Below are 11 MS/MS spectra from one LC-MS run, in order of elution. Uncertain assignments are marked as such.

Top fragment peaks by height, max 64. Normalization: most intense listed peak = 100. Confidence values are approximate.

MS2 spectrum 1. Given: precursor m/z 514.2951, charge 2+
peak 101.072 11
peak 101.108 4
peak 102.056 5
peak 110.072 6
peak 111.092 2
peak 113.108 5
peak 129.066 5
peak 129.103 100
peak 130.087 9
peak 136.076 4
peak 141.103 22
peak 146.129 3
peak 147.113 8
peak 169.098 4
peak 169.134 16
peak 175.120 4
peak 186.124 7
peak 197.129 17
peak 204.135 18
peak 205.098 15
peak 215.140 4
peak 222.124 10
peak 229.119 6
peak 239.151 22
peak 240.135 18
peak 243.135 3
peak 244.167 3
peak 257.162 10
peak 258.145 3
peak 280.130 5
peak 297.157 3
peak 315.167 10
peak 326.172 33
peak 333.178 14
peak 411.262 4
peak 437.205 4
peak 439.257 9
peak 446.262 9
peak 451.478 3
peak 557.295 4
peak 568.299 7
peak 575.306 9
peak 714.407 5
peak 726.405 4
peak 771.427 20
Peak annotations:
y1	147.113
y2	333.178
y3	446.262
y4	575.306
y6	771.427
b2	257.162
y1-H2O	129.103
y1-NH3	130.087
y2-H2O	315.167
y4-H2O	557.295
b2-H2O	239.151
b2-NH3	240.135
a1	101.108
PVE internal	326.172
PVEI internal	439.257
immonium Q	101.072
immonium E	102.056
Putative IDs: {"KQPVEIE(cam)K": "65%", "KQPVEIEK(cam)": "5%", "something else": "30%"}

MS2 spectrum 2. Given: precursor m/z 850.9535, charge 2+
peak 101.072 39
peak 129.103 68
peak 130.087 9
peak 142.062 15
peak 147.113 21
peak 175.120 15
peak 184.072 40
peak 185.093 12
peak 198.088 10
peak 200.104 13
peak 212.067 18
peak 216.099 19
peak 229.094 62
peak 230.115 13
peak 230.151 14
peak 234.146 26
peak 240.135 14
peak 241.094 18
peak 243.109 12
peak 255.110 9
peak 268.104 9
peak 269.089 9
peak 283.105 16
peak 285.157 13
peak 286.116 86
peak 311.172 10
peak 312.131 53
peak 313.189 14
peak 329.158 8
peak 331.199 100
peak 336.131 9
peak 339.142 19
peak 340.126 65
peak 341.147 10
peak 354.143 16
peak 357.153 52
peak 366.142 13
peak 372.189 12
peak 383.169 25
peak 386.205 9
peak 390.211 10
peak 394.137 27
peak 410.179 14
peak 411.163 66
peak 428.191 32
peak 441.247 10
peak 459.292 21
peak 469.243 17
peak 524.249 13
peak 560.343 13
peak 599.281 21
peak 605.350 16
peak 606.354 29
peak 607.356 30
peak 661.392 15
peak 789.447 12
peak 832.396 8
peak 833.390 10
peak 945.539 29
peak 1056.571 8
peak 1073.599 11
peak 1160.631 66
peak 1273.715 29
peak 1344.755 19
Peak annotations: no assignments
Putative IDs: no confident match

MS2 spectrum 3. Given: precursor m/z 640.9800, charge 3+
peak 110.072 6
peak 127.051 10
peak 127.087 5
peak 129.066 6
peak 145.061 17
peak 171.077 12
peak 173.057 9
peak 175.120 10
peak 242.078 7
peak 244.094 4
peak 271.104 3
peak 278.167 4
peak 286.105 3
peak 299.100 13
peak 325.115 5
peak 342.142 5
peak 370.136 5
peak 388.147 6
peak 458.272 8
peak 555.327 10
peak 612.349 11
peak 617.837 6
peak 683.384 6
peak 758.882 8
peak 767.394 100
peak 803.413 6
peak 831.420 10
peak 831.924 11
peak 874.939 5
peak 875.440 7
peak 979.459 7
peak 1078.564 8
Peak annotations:
y1	175.120
y4	458.272
y5	555.327
y5(2+)	278.167
y6	612.349
y7	683.384
y12	1078.564
y13(2+)	617.837
y16(2+)	767.394
y18(2+)	831.420
y19(2+)	874.939
b2	173.057
b5	388.147
y16-NH3(2+)	758.882
b3-H2O	242.078
b4-H2O	299.100
b5-H2O	370.136
a2	145.061
GA internal	129.066
P(ox)G internal	171.077
y18(2+) isotope	831.924
y19(2+) isotope	875.440
Putative IDs: {"GDSGAP(ox)GERGPP(ox)GAAGPP(ox)GLR": "70%", "something else": "30%"}

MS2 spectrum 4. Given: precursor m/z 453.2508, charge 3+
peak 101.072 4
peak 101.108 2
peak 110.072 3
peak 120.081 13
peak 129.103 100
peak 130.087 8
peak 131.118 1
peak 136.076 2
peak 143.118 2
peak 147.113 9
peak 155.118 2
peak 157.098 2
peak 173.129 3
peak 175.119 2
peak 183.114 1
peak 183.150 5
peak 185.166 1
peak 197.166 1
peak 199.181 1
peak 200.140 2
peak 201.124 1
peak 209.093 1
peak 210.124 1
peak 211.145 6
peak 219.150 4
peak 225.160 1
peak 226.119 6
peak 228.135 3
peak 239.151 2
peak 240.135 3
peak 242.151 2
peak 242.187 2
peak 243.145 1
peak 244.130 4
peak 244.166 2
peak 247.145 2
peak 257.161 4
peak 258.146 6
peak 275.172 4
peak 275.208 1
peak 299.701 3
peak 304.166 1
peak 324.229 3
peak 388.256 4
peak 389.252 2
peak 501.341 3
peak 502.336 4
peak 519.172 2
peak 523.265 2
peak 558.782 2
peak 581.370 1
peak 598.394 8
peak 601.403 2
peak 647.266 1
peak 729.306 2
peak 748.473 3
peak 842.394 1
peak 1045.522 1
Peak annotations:
y7	647.266
y11	1045.522
b2	200.140
b6	598.394
b6(2+)	299.701
b2-NH3	183.114
b6-NH3	581.370
a1	101.108
Putative IDs: {"KAITLAIGDGANDV": "75%", "something else": "25%"}

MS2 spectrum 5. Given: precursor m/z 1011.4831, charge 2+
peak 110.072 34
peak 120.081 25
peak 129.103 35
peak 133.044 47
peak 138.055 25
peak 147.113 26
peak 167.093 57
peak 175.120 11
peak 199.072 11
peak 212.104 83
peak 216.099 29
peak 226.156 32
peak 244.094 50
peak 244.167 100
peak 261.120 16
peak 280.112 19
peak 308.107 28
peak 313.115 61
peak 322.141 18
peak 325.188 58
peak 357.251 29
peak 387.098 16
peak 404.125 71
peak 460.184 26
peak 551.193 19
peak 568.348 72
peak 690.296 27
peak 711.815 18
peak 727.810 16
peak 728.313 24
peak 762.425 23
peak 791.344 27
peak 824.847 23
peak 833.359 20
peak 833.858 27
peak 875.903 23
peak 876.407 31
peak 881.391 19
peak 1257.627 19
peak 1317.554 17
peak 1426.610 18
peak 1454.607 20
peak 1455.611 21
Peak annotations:
y1	147.113
y2	244.167
y3	357.251
y5	568.348
y6	762.425
y10	1257.627
b2	244.094
b3	404.125
b4	551.193
b11	1454.607
b11(2+)	727.810
b13(2+)	833.359
y1-H2O	129.103
y2-H2O	226.156
b3-NH3	387.098
b13-NH3(2+)	824.847
b14-NH3(2+)	881.391
a2	216.099
PN internal	212.104
C(cam)F-CO internal	280.112
C(cam)F internal	308.107
PNL internal	325.188
immonium H	110.072
immonium F	120.081
immonium C(cam)	133.044
b11(2+) isotope	728.313
b13(2+) isotope	833.858
b11 isotope	1455.611
Putative IDs: {"NEC(cam)FLTHKDDH(cam)PNLPK": "30%", "NEC(cam)FLTH(cam)KDDHPNLPK": "20%", "NEC(cam)FLTHK(cam)DDHPNLPK": "10%", "NEC(cam)FLTHKD(cam)DHPNLPK": "5%", "something else": "35%"}

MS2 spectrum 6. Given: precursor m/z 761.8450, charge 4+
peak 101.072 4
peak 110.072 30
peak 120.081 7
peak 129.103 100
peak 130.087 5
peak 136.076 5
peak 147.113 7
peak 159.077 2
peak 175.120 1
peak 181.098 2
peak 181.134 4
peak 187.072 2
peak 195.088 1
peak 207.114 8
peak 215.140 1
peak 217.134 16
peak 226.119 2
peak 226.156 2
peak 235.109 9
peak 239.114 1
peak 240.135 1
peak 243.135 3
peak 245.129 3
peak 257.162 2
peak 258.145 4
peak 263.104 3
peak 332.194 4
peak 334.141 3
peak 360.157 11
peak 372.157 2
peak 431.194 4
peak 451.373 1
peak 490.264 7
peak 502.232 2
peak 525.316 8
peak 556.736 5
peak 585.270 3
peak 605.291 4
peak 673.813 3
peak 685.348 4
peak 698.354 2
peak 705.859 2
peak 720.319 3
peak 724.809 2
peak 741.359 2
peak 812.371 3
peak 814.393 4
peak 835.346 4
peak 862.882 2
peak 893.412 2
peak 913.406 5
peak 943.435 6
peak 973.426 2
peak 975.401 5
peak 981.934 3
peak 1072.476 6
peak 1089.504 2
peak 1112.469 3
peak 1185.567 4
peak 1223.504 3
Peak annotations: no assignments
Putative IDs: no peptide assigned

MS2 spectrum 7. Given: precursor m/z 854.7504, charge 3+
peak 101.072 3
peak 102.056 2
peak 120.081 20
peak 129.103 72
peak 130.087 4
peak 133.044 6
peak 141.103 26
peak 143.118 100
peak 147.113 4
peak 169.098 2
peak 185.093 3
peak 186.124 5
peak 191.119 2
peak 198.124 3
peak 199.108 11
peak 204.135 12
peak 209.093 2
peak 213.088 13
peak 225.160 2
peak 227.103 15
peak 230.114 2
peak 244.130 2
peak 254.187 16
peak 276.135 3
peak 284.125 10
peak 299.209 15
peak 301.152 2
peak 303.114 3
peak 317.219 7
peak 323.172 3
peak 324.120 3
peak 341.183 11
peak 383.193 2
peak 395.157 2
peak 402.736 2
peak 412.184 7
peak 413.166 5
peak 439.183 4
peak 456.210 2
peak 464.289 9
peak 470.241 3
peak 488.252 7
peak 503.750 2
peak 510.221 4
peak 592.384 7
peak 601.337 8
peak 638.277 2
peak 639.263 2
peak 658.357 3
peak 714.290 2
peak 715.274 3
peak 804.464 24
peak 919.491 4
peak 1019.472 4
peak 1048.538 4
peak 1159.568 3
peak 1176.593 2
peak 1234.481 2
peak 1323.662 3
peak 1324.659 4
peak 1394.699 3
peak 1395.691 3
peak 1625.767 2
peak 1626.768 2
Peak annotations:
y1	147.113
y2	204.135
y3	317.219
y4	464.289
y5	592.384
y7	804.464
y7(2+)	402.736
y8	919.491
y9	1048.538
y10	1176.593
y11	1323.662
y12	1394.699
y14	1625.767
y1-H2O	129.103
y1-NH3	130.087
y2-H2O	186.124
y3-H2O	299.209
y10-NH3	1159.568
PDA internal	284.125
C(cam)AA internal	303.114
PDK internal	341.183
PDAQ internal	412.184
EPDA internal	413.166
PEPD internal	439.183
DPDK internal	456.210
PDKF internal	488.252
PEPDA internal	510.221
PDKFL internal	601.337
PEPDAQ internal	638.277
PDKFLG internal	658.357
immonium Q	101.072
immonium E	102.056
immonium F	120.081
immonium C(cam)	133.044
y11 isotope	1324.659
y12 isotope	1395.691
y14 isotope	1626.768
Putative IDs: {"LK(cm)PEPDAQC(cam)AAFQEDPDKFLGK": "35%", "(cm)-LKPEPDAQC(cam)AAFQEDPDKFLGK": "5%", "something else": "60%"}

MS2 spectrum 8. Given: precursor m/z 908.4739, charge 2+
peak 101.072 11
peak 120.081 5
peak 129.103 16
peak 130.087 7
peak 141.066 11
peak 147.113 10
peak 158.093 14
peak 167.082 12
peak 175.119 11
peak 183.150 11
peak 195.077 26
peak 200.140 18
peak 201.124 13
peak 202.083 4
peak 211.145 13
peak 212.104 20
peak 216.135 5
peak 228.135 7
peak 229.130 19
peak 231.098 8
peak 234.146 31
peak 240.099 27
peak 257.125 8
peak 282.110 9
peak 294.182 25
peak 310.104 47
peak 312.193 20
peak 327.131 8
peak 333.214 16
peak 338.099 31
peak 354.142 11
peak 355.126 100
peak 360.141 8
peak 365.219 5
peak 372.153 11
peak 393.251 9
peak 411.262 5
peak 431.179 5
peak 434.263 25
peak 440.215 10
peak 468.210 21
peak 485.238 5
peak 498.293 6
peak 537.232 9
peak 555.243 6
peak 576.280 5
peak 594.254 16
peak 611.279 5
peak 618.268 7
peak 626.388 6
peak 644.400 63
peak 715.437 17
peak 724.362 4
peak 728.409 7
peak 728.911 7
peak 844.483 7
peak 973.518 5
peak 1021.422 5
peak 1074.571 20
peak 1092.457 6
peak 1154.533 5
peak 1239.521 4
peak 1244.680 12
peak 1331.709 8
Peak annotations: no assignments
Putative IDs: unidentified

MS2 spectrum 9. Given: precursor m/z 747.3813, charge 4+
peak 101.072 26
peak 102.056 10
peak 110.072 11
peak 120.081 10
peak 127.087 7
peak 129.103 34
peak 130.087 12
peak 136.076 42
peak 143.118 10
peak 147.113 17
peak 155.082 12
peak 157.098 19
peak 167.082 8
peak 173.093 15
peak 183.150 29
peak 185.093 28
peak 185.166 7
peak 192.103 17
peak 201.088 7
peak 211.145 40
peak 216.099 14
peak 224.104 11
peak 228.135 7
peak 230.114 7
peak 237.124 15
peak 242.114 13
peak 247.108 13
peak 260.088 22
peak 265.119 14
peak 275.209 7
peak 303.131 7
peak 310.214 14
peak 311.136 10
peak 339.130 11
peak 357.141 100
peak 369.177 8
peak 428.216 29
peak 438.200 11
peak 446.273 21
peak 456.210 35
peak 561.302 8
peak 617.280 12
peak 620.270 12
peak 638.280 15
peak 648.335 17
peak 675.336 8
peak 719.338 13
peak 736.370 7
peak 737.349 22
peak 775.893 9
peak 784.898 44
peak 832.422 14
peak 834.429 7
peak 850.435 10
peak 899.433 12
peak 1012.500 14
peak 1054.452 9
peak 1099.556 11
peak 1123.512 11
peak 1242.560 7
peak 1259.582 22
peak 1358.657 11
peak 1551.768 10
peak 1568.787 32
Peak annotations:
y1	147.113
y2	275.209
y4	446.273
y5	561.302
y6	648.335
y8	899.433
y10	1099.556
y11	1259.582
y12	1358.657
y13(2+)	736.370
y14	1568.787
y14(2+)	784.898
y15(2+)	834.429
y19(2+)	1012.500
y19(3+)	675.336
b2	265.119
b6	638.280
b7	737.349
b8	850.435
y1-H2O	129.103
y1-NH3	130.087
y11-NH3	1242.560
y14-NH3	1551.768
y14-H2O(2+)	775.893
b2-H2O	247.108
b6-H2O	620.270
b7-H2O	719.338
b8-H2O	832.422
a2	237.124
TA-H2O internal	155.082
PS-CO internal	157.098
PS-H2O internal	167.082
TA internal	173.093
LP-CO internal	183.150
PS internal	185.093
LP internal	211.145
SQ internal	216.099
PSG-H2O internal	224.104
QV internal	228.135
PSG internal	242.114
SGD internal	260.088
SSQ internal	303.131
VPL internal	310.214
PSGD internal	357.141
GDVP internal	369.177
PSGDV internal	456.210
immonium Q	101.072
immonium H	110.072
immonium Y	136.076
Putative IDs: {"YTASSQVLLPSGDVPLVC(cam)TVNHSN(deam)GNKK": "98%"}

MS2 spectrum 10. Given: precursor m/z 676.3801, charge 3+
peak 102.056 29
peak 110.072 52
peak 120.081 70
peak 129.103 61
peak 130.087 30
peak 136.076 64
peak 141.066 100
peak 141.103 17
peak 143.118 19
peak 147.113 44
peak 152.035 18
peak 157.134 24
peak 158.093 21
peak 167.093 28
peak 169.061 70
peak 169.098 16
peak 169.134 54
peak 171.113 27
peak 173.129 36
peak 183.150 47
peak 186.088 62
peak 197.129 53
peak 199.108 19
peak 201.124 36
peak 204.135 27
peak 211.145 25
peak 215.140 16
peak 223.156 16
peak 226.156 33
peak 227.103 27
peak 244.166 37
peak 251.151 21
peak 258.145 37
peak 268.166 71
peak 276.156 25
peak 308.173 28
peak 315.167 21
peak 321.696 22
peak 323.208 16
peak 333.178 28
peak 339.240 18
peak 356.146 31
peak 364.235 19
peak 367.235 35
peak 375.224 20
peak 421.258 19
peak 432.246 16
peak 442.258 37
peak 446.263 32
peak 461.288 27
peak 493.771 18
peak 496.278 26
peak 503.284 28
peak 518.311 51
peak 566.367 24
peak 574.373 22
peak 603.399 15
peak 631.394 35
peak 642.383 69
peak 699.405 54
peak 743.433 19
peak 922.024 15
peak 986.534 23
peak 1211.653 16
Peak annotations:
y1	147.113
y2	276.156
y3	375.224
y4	446.263
y6	642.383
y6(2+)	321.696
y7	743.433
y11	1211.653
b2	186.088
y1-H2O	129.103
y1-NH3	130.087
y2-H2O	258.145
b2-NH3	169.061
a2	158.093
PVA internal	268.166
PEE internal	356.146
PVAV internal	367.235
ILH(cam) internal	421.258
PVAVE internal	496.278
PILH(cam) internal	518.311
PILH(cam)I internal	631.394
immonium E	102.056
immonium H	110.072
Putative IDs: {"ANPILH(cam)IPEELTPVAVEK": "35%", "something else": "65%"}

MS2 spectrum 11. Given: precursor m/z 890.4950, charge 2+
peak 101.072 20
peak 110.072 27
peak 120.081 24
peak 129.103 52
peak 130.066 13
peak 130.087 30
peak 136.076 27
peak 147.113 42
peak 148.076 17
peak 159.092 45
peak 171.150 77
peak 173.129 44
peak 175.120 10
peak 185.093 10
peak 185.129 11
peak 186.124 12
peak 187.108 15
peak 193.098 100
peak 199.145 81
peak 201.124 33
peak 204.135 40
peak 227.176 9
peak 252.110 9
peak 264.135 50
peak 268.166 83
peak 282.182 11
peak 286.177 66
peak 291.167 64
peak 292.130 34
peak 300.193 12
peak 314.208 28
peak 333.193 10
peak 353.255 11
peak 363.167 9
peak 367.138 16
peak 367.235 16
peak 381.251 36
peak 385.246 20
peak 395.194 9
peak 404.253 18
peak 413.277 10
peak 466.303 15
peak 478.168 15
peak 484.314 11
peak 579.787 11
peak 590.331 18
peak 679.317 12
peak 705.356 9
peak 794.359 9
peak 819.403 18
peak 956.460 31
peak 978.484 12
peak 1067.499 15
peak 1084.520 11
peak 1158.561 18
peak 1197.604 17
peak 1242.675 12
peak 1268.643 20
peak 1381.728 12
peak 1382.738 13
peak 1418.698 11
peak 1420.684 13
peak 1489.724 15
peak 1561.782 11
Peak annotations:
y1	147.113
y2	204.135
y3	291.167
y4	404.253
y5	590.331
y6	705.356
y7	819.403
y8	956.460
y9	1084.520
y10	1197.604
y11	1268.643
y12	1381.728
b2	199.145
b3	286.177
y1-H2O	129.103
y1-NH3	130.087
y2-H2O	186.124
y2-NH3	187.108
y9-NH3	1067.499
b3-H2O	268.166
b4-H2O	381.251
a2	171.150
SI-CO internal	173.129
LA internal	185.129
SI internal	201.124
IL internal	227.176
HN internal	252.110
VSI-H2O internal	282.182
VSI internal	300.193
SIL internal	314.208
HND internal	367.138
SILA internal	385.246
VSIL internal	413.277
immonium Q	101.072
immonium H	110.072
immonium W	159.092
y12 isotope	1382.738
Putative IDs: {"VVSILAIQHNDWLSGK": "75%", "something else": "25%"}

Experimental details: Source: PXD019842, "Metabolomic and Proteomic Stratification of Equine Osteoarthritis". The analysed material came from Equus caballus. Recorded for this sample: material: synovial fluid; extract: native (no depletion). Proteolysis: trypsin. Note that the instrument was Q Exactive.